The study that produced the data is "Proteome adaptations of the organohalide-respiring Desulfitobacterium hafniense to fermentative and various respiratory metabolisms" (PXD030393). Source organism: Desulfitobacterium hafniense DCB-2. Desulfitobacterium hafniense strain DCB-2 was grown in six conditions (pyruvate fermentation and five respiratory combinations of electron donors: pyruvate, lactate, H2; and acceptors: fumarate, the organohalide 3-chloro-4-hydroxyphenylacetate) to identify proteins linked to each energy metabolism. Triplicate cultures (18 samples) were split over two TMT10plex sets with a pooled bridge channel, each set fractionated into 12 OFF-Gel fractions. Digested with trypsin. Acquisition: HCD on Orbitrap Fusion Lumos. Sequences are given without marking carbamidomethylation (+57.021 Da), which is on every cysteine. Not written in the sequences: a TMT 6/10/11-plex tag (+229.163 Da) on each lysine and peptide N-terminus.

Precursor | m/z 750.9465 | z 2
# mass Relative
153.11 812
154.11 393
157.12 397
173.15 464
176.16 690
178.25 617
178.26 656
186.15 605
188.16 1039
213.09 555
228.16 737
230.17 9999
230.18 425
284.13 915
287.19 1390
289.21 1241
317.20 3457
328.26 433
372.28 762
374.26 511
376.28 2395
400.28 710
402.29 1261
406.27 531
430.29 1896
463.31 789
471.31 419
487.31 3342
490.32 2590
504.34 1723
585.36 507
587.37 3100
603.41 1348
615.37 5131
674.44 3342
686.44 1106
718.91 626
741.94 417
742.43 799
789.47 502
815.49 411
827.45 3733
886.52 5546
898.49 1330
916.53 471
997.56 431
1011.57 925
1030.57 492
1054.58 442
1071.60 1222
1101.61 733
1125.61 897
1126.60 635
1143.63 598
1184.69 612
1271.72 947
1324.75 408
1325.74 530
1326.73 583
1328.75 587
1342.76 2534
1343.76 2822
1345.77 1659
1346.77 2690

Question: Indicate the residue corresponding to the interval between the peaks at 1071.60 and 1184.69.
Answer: Taking the difference yields 113.09, in agreement with leucine or isoleucine (L/I), residue mass 113.08.

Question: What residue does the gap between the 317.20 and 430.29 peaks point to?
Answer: The interval measures 113.09 and matches leucine or isoleucine (L/I), residue mass 113.08.

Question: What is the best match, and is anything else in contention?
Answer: SLGQPDALNK
Posterior probability: 99%

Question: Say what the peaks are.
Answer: int(PD) at 213.09, whole tag at 230.17, int(PDA) at 284.13, a1 at 289.21, b1 at 317.20, y1 at 376.28, a2 at 402.29, b2 at 430.29, b3 at 487.31, y2 at 490.32, a4 at 587.37, y3 at 603.41, b4 at 615.37, y4 at 674.44, parent-18(2+) at 741.94, parent-17(2+) at 742.43, y5 at 789.47, b6 at 827.45, y6 at 886.52, b7 at 898.49, y7-17 at 997.56, b8 at 1011.57, y8-17 at 1054.58, y8 at 1071.60, b9 at 1125.61, y9 at 1184.69

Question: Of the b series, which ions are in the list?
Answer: b1, b2, b3, b4, b6, b7, b8 and b9.

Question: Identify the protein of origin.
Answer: UDP-N-acetylglucosamine--N-acetylmuramyl-(pentapeptide) pyrophosphoryl-undecaprenol N-acetylglucosamine transferase (murG, B8FT56), residues 349 to 358.

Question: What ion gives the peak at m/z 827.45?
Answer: The signal at m/z 827.45 corresponds to b6, namely the first 6 residues (SLGQPD), charge 1+.